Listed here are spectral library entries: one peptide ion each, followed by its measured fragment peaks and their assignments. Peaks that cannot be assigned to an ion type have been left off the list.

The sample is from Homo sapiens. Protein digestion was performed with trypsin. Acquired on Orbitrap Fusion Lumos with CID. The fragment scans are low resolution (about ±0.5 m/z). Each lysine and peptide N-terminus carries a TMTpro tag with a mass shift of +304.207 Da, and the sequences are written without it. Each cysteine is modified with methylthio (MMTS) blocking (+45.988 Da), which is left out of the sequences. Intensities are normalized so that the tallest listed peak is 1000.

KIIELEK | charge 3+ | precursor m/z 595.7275
369.25 | 398 = b1++
425.84 | 712 = b2++
451.29 | 845 = y1
452.28 | 127 = y1 13C
468.35 | 127 = y5++
482.45 | 930 = b3++
546.98 | 1000 = b4++
580.37 | 472 = y2
581.50 | 97 = y2 13C
589.73 | 535 = p-H2O+++
603.44 | 246 = b5++
668.17 | 846 = b6++
693.53 | 521 = y3
694.50 | 113 = y3 13C
804.51 | 183 = y4-H2O
822.50 | 366 = y4
935.68 | 307 = a3 or y5
1048.59 | 122 = y6
Assignment confidence: 95%